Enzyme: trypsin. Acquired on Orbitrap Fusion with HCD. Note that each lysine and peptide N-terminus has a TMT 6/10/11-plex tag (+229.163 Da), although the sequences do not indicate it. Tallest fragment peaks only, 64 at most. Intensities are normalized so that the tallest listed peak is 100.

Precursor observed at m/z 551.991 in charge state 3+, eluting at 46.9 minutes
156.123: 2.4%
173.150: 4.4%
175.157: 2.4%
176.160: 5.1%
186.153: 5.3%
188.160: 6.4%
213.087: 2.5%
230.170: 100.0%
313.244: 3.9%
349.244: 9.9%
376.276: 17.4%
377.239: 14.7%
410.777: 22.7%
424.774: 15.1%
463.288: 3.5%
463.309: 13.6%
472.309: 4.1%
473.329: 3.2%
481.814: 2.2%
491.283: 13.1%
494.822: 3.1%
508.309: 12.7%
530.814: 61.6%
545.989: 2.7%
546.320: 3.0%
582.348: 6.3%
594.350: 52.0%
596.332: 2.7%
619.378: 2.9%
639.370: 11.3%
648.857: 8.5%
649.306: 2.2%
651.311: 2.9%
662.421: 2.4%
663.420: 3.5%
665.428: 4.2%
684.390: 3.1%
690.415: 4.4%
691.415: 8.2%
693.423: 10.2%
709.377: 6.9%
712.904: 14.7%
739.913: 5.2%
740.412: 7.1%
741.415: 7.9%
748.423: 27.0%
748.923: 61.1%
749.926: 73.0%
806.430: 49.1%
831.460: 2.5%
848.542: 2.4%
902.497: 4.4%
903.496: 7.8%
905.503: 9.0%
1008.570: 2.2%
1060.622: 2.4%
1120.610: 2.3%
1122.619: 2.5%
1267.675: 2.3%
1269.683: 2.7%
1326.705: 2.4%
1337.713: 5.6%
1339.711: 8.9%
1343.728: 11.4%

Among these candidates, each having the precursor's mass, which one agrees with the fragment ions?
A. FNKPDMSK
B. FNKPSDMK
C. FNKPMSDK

FNKPDMSK, listed as A. In terms of matched b and y ions, the counts are 14 for A, 9 for B and 9 for C.

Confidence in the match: 0.99
Explained peaks: 376.276 -> y1; 463.309 -> y2; 594.350 -> y3; 709.377 -> y4; 806.430 -> y5; 582.348 -> y6(2+); 639.370 -> y7(2+); 377.239 -> b1; 491.283 -> b2; 848.542 -> b3; 424.774 -> b3(2+); 1060.622 -> b5; 530.814 -> b5(2+); 596.332 -> b6(2+); 349.244 -> a1; 463.288 -> a2; 545.989 -> prec-H2O(3+); 546.320 -> prec-NH3(3+); 684.390 -> NKPD internal; 230.170 -> whole tag